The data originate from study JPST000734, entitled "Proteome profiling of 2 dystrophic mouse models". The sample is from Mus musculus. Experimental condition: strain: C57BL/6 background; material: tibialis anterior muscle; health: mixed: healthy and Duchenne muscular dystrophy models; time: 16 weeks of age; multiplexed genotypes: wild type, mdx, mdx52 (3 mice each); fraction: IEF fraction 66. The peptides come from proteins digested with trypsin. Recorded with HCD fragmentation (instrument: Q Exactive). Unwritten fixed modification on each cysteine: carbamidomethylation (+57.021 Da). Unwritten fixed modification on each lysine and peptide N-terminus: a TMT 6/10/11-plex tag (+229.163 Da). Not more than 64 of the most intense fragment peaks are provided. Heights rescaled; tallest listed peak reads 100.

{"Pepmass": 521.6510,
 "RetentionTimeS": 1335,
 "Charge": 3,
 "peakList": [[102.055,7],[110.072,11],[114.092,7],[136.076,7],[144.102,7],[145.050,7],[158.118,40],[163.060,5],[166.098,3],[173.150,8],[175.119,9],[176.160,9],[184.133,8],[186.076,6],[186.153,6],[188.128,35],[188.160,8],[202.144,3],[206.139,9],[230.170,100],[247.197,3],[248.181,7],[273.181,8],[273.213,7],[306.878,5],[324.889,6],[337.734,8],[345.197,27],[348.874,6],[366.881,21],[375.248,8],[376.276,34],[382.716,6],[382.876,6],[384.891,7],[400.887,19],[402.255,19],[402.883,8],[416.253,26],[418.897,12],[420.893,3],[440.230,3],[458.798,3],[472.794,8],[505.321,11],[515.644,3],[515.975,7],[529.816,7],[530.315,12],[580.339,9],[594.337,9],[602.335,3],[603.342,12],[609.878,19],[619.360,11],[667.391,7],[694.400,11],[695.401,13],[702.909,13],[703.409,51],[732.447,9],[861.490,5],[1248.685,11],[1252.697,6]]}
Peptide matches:
1. DKQ[Deamidated]LNEK	99%
Mods: deamidation on Q3
Precursor error: +1.8 ppm
Bonds covered: 6 of 6
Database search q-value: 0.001
Protein match: ADP-ribose glycohydrolase MACROD1 (Macrod1, Q922B1)
Position in protein: 145-151
Residues the ladder does not order: none
Assigned peaks: 230.170 (intact tag) | 376.276 (y1) | 345.197 (b1) | 416.253 (b3++) | 609.878 (y6++) | 505.321 (y2) | 619.360 (y3) | 594.337 (b6++) | 732.447 (y4) | 472.794 (b4++) | 102.055 (immonium E) | 529.816 (b5++) | 515.975 (p-NH3+++) | 861.490 (y5) | 515.644 (p-H2O+++) | 602.335 (y3-NH3)